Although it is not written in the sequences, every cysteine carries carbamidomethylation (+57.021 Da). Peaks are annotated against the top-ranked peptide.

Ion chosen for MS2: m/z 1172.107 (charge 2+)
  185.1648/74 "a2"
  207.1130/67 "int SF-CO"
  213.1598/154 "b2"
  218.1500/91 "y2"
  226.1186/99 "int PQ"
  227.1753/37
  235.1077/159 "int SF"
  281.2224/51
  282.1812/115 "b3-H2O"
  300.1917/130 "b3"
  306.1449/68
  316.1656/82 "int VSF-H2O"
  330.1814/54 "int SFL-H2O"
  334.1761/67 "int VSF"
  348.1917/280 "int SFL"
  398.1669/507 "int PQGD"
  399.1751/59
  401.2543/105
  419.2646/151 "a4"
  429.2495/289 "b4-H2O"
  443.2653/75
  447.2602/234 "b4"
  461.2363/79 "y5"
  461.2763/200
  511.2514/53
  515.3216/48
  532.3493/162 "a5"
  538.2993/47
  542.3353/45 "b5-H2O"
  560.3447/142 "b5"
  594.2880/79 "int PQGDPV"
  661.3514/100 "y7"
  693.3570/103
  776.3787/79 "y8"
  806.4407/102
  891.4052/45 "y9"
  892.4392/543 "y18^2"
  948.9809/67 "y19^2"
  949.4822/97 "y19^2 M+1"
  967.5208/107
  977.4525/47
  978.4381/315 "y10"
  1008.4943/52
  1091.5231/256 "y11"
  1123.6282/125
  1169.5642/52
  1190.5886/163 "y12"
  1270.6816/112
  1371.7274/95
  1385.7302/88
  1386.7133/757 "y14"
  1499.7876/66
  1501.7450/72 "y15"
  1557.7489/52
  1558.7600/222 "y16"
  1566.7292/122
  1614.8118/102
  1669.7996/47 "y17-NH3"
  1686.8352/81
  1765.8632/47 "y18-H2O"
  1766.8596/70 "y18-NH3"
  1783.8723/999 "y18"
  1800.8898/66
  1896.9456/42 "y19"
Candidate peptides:
1. LVSFLPQGDPVVISDDSLGAN[Deamidated]AK: 95%
PTMs: deamidation on N21 | Calculated monoisotopic mass: 2342.2006 Da | Matched intensity: 77% | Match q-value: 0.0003 | Source protein: Slr1276 protein (slr1276, P74188) | Organism: Synechocystis sp. | Measured neutral mass: 2342.199 Da

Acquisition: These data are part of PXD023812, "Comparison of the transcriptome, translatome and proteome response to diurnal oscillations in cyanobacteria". Origin (species): Synechocystis sp. PCC 6803 substr. GT-I. Sample details: strain: PCC 6803 substrain GT-I; material: cells; medium: BG-11; setting: turbidostat photobioreactor, artificial day-night light regime, 7% CO2. Enzyme used for proteolysis: trypsin. Spectra were acquired by HCD fragmentation; the instrument was Q Exactive HF.